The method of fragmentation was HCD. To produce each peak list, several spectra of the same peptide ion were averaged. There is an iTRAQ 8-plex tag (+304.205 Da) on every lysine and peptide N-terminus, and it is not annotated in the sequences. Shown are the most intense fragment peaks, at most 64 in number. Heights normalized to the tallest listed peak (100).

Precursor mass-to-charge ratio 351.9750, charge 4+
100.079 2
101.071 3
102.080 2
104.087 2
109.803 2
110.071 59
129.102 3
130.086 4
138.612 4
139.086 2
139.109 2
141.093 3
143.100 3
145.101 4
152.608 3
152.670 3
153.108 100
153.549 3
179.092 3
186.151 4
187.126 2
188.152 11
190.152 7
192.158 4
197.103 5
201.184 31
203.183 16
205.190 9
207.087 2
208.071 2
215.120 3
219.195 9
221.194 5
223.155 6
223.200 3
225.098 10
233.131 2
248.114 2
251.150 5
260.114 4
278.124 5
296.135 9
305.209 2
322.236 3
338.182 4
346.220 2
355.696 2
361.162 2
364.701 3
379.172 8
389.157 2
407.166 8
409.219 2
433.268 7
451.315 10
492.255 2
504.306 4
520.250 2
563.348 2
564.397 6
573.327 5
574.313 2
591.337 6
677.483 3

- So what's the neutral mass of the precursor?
  1403.871 Da = 4 × (m/z − 1.00728).

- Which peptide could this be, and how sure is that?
  #1 QASHLLK (0.99)

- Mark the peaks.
  110.071 (immonium H); 451.315 (y1); 296.135 (internal ASH); 433.268 (b1); 591.337 (b3); 564.397 (y2); 278.124 (internal ASH-H2O); 573.327 (b3-H2O); 504.306 (b2); 338.182 (internal SHL); 364.701 (b4²⁺); 101.071 (immonium Q); 677.483 (y3); 409.219 (internal ASHL); 574.313 (b3-NH3); 305.209 (tag ion); 355.696 (b4-H2O²⁺); 563.348 (a3)

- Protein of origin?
  Glyceraldehyde-3-phosphate dehydrogenase GAPA1, chloroplastic (GAPA1, P25856), residues 101 to 107 (not unique: other genes encoding it, 1).

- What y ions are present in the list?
  y1, y2 and y3.

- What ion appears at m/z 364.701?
  What appears at m/z 364.701 is b4²⁺, namely the first 4 residues (QASH), charge 2+.

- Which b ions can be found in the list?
  b1, b2, b3 and b4.